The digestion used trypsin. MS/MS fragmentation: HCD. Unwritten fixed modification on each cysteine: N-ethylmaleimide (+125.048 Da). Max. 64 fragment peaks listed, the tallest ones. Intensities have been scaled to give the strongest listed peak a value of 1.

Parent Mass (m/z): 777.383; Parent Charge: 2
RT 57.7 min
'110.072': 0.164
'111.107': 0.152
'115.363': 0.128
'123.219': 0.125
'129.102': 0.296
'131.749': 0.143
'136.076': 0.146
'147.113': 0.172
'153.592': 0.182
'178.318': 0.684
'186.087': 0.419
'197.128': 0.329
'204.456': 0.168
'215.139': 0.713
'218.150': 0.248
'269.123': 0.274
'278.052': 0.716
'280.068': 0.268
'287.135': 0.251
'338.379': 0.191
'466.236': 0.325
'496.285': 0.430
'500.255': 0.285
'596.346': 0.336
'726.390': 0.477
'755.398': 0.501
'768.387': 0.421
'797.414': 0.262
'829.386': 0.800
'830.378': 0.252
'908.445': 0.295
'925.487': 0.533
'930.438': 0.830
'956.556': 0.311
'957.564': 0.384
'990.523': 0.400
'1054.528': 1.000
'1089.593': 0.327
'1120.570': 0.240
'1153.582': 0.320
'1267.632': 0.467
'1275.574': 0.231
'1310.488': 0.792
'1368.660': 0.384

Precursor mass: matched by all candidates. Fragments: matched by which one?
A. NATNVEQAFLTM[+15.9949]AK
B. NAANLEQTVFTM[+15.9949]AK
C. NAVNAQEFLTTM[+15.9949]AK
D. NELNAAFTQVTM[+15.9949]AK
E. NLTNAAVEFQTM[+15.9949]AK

It is A, NATNVEQAFLTM[+15.9949]AK. The matched b and y ions number 13 for A, 5 for B, 5 for C, 3 for D and 3 for E.

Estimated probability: 99%
Identified fragments:
1054.528 y9
925.487 y8
726.390 y6
1267.632 y11
768.387 parent-H2O²⁺
186.087 b2
990.523 y9-CH4SO
1368.660 y12
1089.593 y10-CH4SO
466.236 y4
1153.582 y10
129.102 y1-H2O
908.445 y8-NH3
500.255 b5
269.123 b3-H2O
797.414 y7
287.135 b3
218.150 y2
147.113 y1